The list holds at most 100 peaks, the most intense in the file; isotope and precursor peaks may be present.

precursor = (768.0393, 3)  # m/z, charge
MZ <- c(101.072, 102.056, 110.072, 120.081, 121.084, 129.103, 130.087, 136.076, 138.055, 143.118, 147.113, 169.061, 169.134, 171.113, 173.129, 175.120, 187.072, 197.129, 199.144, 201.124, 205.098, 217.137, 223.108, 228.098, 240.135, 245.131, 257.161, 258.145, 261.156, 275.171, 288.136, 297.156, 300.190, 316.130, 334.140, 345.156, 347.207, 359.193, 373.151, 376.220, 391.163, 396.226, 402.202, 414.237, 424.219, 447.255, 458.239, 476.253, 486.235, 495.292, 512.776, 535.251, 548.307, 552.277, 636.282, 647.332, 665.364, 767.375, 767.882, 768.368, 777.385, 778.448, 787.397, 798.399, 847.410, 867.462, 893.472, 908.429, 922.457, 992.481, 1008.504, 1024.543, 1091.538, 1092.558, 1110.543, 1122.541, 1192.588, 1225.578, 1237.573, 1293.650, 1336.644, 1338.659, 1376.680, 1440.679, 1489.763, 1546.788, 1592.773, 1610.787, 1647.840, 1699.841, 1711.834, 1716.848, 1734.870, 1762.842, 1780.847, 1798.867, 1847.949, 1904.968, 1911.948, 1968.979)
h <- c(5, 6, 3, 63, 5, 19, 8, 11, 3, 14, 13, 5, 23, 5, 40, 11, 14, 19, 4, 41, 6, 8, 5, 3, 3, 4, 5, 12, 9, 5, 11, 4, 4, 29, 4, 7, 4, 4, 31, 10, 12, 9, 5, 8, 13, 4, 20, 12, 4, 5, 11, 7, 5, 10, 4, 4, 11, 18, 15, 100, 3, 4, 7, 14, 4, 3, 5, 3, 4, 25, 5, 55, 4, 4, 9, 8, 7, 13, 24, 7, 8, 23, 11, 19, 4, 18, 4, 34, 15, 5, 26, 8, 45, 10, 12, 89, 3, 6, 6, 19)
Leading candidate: EGFGISTGLM[+15.9949]TTVH[+57.0215]SYTATQK
Confidence in the match: 90%
Modified residues: oxidation on M10 and carbamidomethylation on H14
Error: +0.6 ppm
Matched intensity: 58%
Bonds covered: 17 of 20
Neutral mass: 2301.096 Da
Order taken from the database: E1-G2, T12-V13, S15-Y16
Matched peaks: 101.072: Q immonium; 102.056: a1; 110.072: H immonium; 120.081: F immonium; 121.084: F immonium+i; 129.103: y1-H2O; 130.087: y1-NH3; 136.076: Y immonium; 143.118: int. GI-CO; 147.113: y1; 169.061: b2-H2O; 171.113: int. GI; 173.129: int. IS-CO; 187.072: b2; 201.124: int. IS; 205.098: int. GF; 257.161: y2-H2O; 258.145: y2-NH3; 275.171: y2; 316.130: b3-H2O; 334.140: b3; 359.193: y3-NH3; 373.151: b4-H2O; 376.220: y3; 391.163: b4; 402.202: int. TATQ; 447.255: y4; 486.235: b5-H2O; 548.307: y5; 647.332: y11²⁺; 777.385: y13²⁺; 798.399: y7; 847.410: y15-H2O²⁺; 992.481: y8; 1192.588: y10; 1293.650: y11; 1376.680: y12-CH4SO; 1440.679: y12; 1489.763: y13-CH4SO; 1546.788: y14-CH4SO; 1592.773: y14-H2O; 1610.787: y14; 1647.840: y15-CH4SO; 1711.834: y15; 1734.870: y16-CH4SO; 1780.847: y16-H2O; 1798.867: y16; 1847.949: y17-CH4SO; 1904.968: y18-CH4SO; 1911.948: y17; 1968.979: y18

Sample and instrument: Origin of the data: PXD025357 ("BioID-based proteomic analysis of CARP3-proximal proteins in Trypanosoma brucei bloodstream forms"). Organism: Trypanosoma brucei. Sample details: material: cells; time: bloodstream form. Proteolysis: trypsin. Mass spectrometer: Q Exactive. Fragments with a clear isotope pattern were recalculated as singly charged ions.